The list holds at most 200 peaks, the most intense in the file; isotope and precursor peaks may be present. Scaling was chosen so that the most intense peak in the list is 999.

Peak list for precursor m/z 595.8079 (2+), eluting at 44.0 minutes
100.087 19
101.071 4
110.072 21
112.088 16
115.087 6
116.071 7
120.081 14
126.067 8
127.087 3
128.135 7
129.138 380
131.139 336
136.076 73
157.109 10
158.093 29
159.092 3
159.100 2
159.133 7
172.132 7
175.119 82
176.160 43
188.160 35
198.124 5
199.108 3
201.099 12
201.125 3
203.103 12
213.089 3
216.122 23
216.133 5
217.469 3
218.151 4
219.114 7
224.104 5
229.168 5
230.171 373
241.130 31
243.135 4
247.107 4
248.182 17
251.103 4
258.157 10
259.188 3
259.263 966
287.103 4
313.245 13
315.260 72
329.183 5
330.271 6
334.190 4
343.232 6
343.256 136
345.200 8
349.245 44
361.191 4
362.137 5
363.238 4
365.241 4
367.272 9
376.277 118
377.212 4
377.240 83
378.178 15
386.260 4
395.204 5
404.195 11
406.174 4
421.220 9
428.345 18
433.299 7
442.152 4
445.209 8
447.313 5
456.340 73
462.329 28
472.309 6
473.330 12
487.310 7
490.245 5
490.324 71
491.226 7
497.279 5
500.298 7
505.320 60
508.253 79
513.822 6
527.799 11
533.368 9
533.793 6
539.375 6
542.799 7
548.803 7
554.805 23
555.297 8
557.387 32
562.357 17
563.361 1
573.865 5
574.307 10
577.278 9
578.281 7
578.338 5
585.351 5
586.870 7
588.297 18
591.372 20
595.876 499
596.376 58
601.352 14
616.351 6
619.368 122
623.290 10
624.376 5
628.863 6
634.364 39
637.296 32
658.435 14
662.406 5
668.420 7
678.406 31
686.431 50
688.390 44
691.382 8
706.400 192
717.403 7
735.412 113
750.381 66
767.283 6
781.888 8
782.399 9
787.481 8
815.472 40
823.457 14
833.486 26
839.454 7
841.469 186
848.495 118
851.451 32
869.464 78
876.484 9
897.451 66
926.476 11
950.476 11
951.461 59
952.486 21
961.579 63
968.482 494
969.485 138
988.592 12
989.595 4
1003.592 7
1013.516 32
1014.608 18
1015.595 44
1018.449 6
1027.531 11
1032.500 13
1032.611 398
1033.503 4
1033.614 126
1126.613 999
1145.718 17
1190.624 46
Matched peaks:
- 175.12: y1 +R
- 377.24: b1 +[TMT6plex]-F
- 490.32: b2 +I
- 619.37: b3 +E
- 706.40: b4 +S
- 869.46: b5 +Y
- 157.11: y1-H2O
- 158.09: y1-NH3
- 258.16: y2-CH4SO
- 421.22: y3-CH4SO
- 508.25: y4-CH4SO
- 637.30: y5-CH4SO
- 750.38: y6-CH4SO
- 472.31: b2-H2O
- 601.35: b3-H2O
- 688.39: b4-H2O
- 851.45: b5-H2O
- 349.25: a1
- 462.33: a2
- 591.37: a3
- 678.41: a4
- 841.47: a5
- 112.09: immonium R-NH3
- 120.08: immonium F
- 136.08: immonium Y
- 230.17: whole tag
- 128.14: tag reporter
- 129.14: tag reporter
- 131.14: tag reporter
Potential peptides:
1. [TMT6plex]-FIESYM[Oxidation]R [good]
2. [TMT6plex]-FLESYM[Oxidation]R [speculative]
PTMs: a TMT 6/10/11-plex tag on the N-terminus and oxidation on M6; Elemental formula: C51[13C]4H84N11[15N]O15S; Precursor mass error: +0.7 ppm; Intensity explained: 30%; Cleavages seen: 6 of 6; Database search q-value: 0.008; Protein's organism: Bacillus subtilis; Observed mass: 1189.601 Da; Order taken from the database: none

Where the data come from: Sample source (organism): Bacillus subtilis PY79. Sample conditions: strain: PY79; material: mature spores; extract: high pH reversed-phase peptide fraction; fraction: 3. The protease used was trypsin. Tandem mass spectra were obtained on Orbitrap Fusion.